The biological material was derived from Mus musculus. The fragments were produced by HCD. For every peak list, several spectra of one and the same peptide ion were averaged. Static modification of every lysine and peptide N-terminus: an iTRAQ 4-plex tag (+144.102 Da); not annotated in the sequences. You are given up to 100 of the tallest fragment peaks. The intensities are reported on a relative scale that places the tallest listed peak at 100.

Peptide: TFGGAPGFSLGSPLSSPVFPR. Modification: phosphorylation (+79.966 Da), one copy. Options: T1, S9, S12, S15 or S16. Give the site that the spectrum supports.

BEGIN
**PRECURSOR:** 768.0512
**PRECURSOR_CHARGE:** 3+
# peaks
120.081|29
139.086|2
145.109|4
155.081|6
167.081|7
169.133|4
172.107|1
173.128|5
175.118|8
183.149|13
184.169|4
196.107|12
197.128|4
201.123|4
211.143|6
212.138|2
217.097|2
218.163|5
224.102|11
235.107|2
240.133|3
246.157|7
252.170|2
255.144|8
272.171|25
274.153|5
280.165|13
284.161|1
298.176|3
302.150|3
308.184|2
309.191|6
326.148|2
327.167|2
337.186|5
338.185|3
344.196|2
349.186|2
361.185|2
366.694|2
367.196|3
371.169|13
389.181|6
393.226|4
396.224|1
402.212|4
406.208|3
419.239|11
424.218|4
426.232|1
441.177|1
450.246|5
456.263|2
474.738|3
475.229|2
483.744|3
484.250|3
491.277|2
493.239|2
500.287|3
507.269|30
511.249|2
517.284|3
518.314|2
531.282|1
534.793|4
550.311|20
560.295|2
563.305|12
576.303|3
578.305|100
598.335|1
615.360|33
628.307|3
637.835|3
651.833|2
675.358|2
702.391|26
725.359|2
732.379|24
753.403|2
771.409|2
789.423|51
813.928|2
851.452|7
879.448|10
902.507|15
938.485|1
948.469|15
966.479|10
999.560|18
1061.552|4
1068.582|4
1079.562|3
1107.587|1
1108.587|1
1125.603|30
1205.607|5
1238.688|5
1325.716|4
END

Site: S12. Peptide: TFGGAPGFSLGS(ph)PLSSPVFPR. There is a fit between b9 at 966.479 and b10 at 1079.562 and S12, and none between b9 at 966.479 and b10 at 1079.562 and S9. The site that agrees with y7 at 789.423, y8 at 902.507 and y9 at 999.560 is S12 and not S15. A fit to y6 at 702.391, y7 at 789.423 and y9 at 999.560 is obtained with S12 and not with S16.

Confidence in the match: 99%
Annotated peaks:
ion	m/z
y1	175.118
y2	272.171
y3	419.239
y5	615.360
y5++	308.184
y6	702.391
y7	789.423
y8	902.507
y9	999.560
y9++	500.287
b1	246.157
b2	393.226
b3	450.246
b4	507.269
b5	578.305
b6	675.358
b7	732.379
b8	879.448
b9	966.479
b10	1079.562
y2-NH3	255.144
y3-NH3	402.212
y5-NH3	598.335
y7-H2O	771.409
y9-H2O++	491.277
y10-H3PO4	1068.582
y10-H3PO4++	534.793
y11-H3PO4	1125.603
y11-H3PO4++	563.305
y12-H3PO4	1238.688
y13-H3PO4	1325.716
y16-H3PO4++	813.928
b5-H2O	560.295
b9-H2O	948.469
b10-H2O	1061.552
b12-H3PO4	1205.607
a1	218.163
a5	550.311
a8	851.452
a9	938.485
PG internal	155.081
PV-CO internal	169.133
SL-CO internal	173.128
PL-CO internal	183.149
PV internal	197.128
SL internal	201.123
PL internal	211.143
FS-H2O internal	217.097
FS internal	235.107
PLS-H2O internal	280.165
SPV internal	284.161
PLS internal	298.176
PGF internal	302.150
PVF internal	344.196
PGFS internal	389.181
imm(F)	120.081
intact tag	145.109